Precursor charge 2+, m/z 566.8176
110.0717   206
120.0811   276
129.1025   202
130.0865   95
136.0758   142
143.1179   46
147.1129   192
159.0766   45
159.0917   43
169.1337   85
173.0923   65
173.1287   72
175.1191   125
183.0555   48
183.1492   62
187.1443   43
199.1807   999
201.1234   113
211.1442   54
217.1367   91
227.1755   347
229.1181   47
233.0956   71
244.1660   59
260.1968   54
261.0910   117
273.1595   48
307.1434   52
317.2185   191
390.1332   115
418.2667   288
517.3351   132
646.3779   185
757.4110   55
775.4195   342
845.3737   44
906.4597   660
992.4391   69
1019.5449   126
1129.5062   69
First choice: LLMEEVTGLK
Probability correct: 0.99
Chemical formula: C50H89N11O16S
Monoisotopic mass: 1131.6209 Da
Mass error: -0.3 ppm
Matched intensity: 73%
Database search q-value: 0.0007
Stretches of unproven order: none
Labelled peaks: 147.1129 y1 | 260.1968 y2 | 317.2185 y3 | 418.2667 y4 | 517.3351 y5 | 646.3779 y6 | 775.4195 y7 | 906.4597 y8 | 1019.5449 y9 | 227.1755 b2 | 129.1025 y1-H2O | 130.0865 y1-NH3 | 757.4110 y7-H2O | 199.1807 a2 | 159.0766 internal-TG | 173.1287 internal-VT-CO | 201.1234 internal-VT | 229.1181 internal-EV | 233.0956 internal-ME-CO | 261.0910 internal-ME | 390.1332 internal-MEE

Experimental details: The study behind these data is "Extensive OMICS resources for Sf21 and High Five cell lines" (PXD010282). Species listed for the study: Spodoptera frugiperda and Trichoplusia ni. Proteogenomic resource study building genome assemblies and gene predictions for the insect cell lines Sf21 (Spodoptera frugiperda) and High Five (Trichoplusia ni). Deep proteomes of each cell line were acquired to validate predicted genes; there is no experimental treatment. Experimental condition: strain: Sf21; material: cells; extract: tryptic peptides, high pH reversed-phase prefractionated; method: MaxQuant Andromeda peak list, HCD FTMS. The digest was prepared with trypsin. Fragments with a clear isotope pattern were recalculated as singly charged ions.